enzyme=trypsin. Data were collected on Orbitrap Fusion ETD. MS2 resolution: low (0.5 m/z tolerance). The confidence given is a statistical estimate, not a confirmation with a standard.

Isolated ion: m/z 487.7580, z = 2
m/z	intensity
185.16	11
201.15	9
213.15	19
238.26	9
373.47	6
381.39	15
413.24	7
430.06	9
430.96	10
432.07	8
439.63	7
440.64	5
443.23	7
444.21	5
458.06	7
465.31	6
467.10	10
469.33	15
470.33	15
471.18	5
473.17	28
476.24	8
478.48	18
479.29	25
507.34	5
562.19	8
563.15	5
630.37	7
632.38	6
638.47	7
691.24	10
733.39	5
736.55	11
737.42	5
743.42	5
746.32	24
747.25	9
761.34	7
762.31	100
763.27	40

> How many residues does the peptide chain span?
Length: 9 residues.

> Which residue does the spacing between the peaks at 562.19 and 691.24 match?
Spacing 129.05 -> glutamate (E), residue mass 129.04.

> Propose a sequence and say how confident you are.
IVAECNAVR
Reliability: near certain
Other candidates: none found

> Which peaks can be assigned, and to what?
a2	185.16
b2	213.15
b4	413.24
y5	562.19
b6	630.37
y6	691.24
y7	762.31
y7 isotope	763.27

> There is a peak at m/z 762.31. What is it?
That's y7 at m/z 762.31, in other words the last 7 residues (AECNAVR), charge 1+.

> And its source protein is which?
Catenin alpha-1 (Ctnna1, P26231), residues 333 to 341 (other genes whose proteins hold it: 1).

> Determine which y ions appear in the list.
y5, y6 and y7.

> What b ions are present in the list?
b2, b4 and b6.